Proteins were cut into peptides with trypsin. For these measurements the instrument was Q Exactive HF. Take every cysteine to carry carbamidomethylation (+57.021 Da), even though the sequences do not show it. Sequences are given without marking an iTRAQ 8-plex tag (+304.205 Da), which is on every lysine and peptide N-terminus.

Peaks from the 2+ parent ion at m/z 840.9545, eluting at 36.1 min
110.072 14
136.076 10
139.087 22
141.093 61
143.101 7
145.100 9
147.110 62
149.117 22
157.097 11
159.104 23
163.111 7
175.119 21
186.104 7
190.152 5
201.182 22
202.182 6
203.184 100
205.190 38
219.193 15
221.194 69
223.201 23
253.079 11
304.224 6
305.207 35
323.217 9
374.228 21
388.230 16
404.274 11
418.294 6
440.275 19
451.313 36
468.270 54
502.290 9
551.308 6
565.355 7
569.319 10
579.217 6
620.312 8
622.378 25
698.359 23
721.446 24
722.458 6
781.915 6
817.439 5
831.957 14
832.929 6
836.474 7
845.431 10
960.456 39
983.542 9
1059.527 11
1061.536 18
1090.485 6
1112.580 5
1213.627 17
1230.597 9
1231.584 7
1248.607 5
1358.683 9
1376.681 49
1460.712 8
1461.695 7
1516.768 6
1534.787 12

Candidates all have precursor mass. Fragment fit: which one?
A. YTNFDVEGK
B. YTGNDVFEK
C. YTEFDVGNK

C fits best. Count the b and y ions that match: 6 for A, 6 for B and 15 for C.

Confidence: 0.99
Annotated peaks: b(1) 468.270, b(5) 960.456, y(1) 451.313, y(3) 622.378, y(4) 721.446, b(3) 698.359, a(1) 440.275, y(8) 1213.627, precursor-H2O^2 831.957, b(6) 1059.527, Imm-Y 136.076, b(2) 569.319, b(4) 845.431, y(6) 983.542, b(8) 1230.597, y(5) 836.474, y(2) 565.355, b(2)-H2O 551.308, y(7) 1112.580, a(4) 817.439